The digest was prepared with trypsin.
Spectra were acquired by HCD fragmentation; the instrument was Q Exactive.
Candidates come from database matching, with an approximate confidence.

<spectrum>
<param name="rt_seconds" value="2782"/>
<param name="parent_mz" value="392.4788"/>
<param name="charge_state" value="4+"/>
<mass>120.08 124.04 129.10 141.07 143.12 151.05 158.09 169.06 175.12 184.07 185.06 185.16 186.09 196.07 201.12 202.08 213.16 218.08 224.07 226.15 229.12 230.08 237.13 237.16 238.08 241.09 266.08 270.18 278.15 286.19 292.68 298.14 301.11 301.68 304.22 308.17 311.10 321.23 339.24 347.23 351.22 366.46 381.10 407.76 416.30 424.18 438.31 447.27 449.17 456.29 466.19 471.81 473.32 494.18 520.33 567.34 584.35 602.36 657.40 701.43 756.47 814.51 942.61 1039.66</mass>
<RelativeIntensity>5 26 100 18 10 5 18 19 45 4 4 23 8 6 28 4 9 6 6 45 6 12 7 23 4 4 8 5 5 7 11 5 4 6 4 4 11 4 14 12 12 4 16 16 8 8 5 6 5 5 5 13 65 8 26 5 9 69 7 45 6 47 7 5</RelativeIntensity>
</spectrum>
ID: NANDLPKLVEGLKR
Confidence: 99%
Also possible: none found
PTMs: none
Matched intensity: 66%
Cleavages seen: 9 of 13
Source protein: Elongation factor 2 (cot-3, A0AB34KKW8)
Position in protein: 494-507
Precursor neutral mass: 1565.886 Da
Stretches of unproven order: N1-A2, N3-L5, L12-K13
Peak identities: 175.12 (y1 +R) | 416.30 (y3 +LK) | 473.32 (y4 +G) | 237.16 (y4 2+) | 602.36 (y5 +E) | 301.68 (y5 2+) | 701.43 (y6 +V) | 351.22 (y6 2+) | 814.51 (y7 +L) | 407.76 (y7 2+) | 942.61 (y8 +K) | 471.81 (y8 2+) | 1039.66 (y9 +P) | 520.33 (y9 2+) | 347.23 (y9 3+) | 186.09 (b2 +NA) | 286.19 (y2-NH3) | 456.29 (y4-NH3) | 584.35 (y5-H2O) | 292.68 (y5-H2O 2+) | 169.06 (b2-NH3) | 158.09 (a2) | 185.16 (internal-LV-CO) | 201.12 (internal-DL-CO) | 202.08 (internal-ND-CO) | 213.16 (internal-LV) | 226.15 (internal-PK) | 229.12 (internal-DL) | 230.08 (internal-ND) | 301.11 (internal-AND) | 339.24 (internal-LPK) | 438.31 (internal-PKLV)